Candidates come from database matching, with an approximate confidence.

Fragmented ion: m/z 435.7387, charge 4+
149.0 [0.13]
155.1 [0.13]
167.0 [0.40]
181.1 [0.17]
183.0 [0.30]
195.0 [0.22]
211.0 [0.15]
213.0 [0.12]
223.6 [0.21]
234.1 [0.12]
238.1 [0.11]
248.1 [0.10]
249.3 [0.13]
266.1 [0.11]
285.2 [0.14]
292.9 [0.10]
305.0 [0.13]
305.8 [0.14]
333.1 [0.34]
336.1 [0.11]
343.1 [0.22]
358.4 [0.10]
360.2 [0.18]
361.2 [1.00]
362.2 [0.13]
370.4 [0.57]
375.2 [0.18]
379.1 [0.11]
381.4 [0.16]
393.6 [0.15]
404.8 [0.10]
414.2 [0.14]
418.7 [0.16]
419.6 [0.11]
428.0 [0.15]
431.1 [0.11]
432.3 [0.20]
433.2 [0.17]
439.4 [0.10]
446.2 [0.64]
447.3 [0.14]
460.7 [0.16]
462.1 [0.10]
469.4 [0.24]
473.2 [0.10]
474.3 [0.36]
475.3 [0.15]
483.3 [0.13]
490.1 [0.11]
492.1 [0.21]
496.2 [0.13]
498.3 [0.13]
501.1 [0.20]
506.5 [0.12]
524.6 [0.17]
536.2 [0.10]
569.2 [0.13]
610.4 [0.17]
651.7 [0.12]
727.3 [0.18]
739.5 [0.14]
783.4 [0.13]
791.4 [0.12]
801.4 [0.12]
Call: R(+10.01)GHIK(+8.01)EPLGTHGHM(+15.99)K(+8.01) (99%)
Calculated monoisotopic mass: 1738.9260 Da | Mass error: -0.2 ppm | Bond coverage: 9 of 14 | Protein: Pre-rRNA-processing protein TSR1 homolog (TSR1, Q2NL82) | Location: 738-752 | Taxon: Homo sapiens | Measured neutral mass: 1738.926 Da
What each peak is: 361.2: b3, 446.2: a4, 370.4: b6 2+, 474.3: b4, 333.1: a3, 610.4: b5, 181.1: b3 2+, 418.7: b7 2+, 305.8: b5 2+, 739.5: b6, 155.1: y1, 362.2: b3 13C, 496.2: y4, 791.4: y7, 651.7: b12 2+, 439.4: y3

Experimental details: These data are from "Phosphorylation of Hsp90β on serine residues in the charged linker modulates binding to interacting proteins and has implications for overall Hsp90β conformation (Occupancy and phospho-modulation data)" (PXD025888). Organism(s): Homo sapiens. Acquisition instrument: Orbitrap Fusion. Expect fragment mass errors of up to 0.5 m/z.